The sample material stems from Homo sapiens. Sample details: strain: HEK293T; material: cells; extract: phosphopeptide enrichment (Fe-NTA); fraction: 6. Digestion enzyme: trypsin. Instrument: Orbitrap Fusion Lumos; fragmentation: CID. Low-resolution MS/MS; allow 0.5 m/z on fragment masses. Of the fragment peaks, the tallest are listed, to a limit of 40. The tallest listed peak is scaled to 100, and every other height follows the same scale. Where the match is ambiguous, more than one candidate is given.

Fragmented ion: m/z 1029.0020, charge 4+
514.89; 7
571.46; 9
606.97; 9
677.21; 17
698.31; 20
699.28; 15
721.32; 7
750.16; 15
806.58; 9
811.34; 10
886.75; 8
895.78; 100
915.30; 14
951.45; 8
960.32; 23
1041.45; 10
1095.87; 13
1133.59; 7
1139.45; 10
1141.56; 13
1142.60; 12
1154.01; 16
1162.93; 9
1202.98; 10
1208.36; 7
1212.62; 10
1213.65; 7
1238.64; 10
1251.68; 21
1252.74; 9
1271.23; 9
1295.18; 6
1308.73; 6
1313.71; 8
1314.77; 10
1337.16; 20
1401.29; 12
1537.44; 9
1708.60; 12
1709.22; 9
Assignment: (+229.16)-LQDISELLATGAGLSES(+79.97)EAEPDGDHNITELPQAVAGR
How sure: tentative
Also possible: (+229.16)-LQDISELLATGAGLS(+79.97)ESEAEPDGDHNITELPQAVAGR [doubtful]
Localization is not certain.
Interpreted peaks under the best match: 514.89 b7++ | 571.46 b8++ | 606.97 b9++ | 698.31 y7 | 721.32 b12++ | 806.58 b14++ | 811.34 y8 | 895.78 y17++ | 915.30 b6 or y26+++ | 951.45 y18-NH3++ or y18-H2O++ | 960.32 y18++ | 1041.45 y10 | 1141.56 b8 | 1162.93 b20++ | 1208.36 y22++ | 1212.62 b9 | 1213.65 b9 M+1 | 1251.68 y23++ | 1313.71 b10 | 1708.60 b30++